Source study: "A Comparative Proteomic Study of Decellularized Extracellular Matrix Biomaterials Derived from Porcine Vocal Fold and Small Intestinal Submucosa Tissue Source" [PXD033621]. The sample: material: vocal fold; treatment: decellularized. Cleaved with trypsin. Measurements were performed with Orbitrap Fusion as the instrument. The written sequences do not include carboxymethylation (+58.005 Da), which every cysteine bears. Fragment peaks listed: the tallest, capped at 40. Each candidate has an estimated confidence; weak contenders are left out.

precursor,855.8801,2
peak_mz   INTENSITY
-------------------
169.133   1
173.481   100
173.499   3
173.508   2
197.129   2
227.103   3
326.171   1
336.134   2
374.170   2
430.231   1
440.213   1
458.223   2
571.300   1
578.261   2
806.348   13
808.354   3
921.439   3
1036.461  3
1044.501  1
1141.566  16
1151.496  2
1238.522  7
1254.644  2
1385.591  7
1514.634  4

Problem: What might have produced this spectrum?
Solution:
#1 VPEFSDDLTELECR (99%)

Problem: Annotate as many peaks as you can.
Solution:
806.348: y13 2+
1238.522: y10
1385.591: y11
1514.634: y12
1036.461: y8
921.439: y7
808.354: y6
374.170: PEF internal
336.134: y2
1151.496: y9
578.261: y4
197.129: b2
326.171: b3
169.133: a2

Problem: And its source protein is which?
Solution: Prostaglandin F2 receptor negative regulator (A0A8D1GPE4), residues 417 to 430; the same sequence is also encoded elsewhere (other genes: 18).

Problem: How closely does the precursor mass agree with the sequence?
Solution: That is an error of +0.1 ppm, since the calculated m/z is 855.8800.